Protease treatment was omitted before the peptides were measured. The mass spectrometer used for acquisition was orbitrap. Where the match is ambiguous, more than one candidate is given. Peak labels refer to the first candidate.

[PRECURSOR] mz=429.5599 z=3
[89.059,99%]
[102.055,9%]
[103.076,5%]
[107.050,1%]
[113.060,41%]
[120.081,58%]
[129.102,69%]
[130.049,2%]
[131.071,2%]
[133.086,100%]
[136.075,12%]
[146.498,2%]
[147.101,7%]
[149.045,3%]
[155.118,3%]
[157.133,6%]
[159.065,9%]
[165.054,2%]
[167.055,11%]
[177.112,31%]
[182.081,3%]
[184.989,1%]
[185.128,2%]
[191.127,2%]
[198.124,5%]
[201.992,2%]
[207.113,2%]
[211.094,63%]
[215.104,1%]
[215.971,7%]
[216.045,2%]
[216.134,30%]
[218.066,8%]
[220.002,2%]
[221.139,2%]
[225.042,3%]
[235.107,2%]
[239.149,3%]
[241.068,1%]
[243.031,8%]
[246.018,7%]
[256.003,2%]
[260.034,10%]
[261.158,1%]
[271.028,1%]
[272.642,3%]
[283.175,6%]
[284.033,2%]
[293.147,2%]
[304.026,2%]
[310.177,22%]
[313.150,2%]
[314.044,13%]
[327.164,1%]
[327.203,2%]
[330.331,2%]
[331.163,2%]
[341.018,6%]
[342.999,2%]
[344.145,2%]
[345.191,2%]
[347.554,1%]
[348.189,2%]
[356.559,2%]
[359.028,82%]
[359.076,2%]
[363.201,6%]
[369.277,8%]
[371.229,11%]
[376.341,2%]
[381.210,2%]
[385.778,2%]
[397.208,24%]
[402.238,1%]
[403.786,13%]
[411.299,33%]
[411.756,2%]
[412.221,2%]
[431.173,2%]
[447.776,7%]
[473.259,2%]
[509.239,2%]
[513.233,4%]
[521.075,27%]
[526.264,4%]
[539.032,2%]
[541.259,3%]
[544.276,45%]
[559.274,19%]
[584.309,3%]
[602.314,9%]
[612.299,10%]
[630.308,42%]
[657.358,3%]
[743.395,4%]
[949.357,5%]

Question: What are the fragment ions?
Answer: 182.081 [y_1 +Y], 310.177 [y_2 +K], 397.208 [y_3 +S], 544.276 [y_4 +F], 272.642 [y_4 2+], 657.358 [y_5 +I], 216.134 [b_2 +KS], 331.163 [b_3 +D], 559.274 [b_5 +VE], 630.308 [b_6 +A], 743.395 [b_7 +I], 293.147 [y_2-NH3], 526.264 [y_4-H2O], 198.124 [b_2-H2O], 313.150 [b_3-H2O], 412.221 [b_4-H2O], 541.259 [b_5-H2O], 612.299 [b_6-H2O], 602.314 [a_6], 344.145 [internal-DVE], 345.191 [internal-FSK-H2O], 348.189 [internal-IFS], 363.201 [internal-FSK], 102.055 [immonium E], 120.081 [immonium F], 136.075 [immonium Y]

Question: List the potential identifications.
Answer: KSDVEAIFSKY - 0.99

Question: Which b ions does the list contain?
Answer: b2, b3, b5, b6 and b7.